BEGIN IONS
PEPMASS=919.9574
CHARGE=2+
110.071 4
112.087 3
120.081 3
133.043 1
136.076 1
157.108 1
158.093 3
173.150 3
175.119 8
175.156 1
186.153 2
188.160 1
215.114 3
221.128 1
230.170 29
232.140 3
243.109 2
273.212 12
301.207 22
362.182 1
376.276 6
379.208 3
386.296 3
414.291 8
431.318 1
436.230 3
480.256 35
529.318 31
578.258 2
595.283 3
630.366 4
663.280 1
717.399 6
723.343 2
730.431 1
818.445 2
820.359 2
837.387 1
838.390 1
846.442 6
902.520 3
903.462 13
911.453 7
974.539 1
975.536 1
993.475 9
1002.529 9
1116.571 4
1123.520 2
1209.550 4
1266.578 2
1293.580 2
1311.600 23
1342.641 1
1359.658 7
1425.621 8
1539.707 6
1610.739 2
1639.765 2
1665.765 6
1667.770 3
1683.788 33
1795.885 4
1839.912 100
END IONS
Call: [TMT6plex]-ALDTSEGVNQDTFGR
Match confidence: high
Runners-up: n/a
PTMs: a TMT 6/10/11-plex tag on the N-terminus; Elemental formula: C74[13C]4H124N21[15N]O29; Intensity explained: 55%; Order not shown by the fragments: none
Fragment ions:
y1	175.119
y2	232.140
y3	379.208
y4	480.256
y5	595.283
y6	723.343
y7	837.387
y9	993.475
y11	1209.550
y13	1425.621
b1	301.207
b2	414.291
b3	529.318
b4	630.366
b5	717.399
b6	846.442
b7	903.462
b8	1002.529
b9	1116.571
b11	1359.658
y1-H2O	157.108
y1-NH3	158.093
y2-NH3	215.114
y3-NH3	362.182
y5-NH3	578.258
y7-NH3	820.359
y12-NH3	1293.580
b11-NH3	1342.641
a1	273.212
a2	386.296
a6	818.445
a8	974.539
precursor-NH3^2+	911.453
int NQ	243.109
immonium R-NH3	112.087
immonium F	120.081
cleaved tag	230.170

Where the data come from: This one is from Homo sapiens. Sample details: material: esophageal biopsy; multiplexed: Barrett's esophagus, paired adjacent normal and non-Barrett's control biopsies. Proteins were subjected to digestion with trypsin. Recorded on Q Exactive HF-X. Peaks come from MaxQuant's processed lists, in which most multiply charged fragments are given as 1+.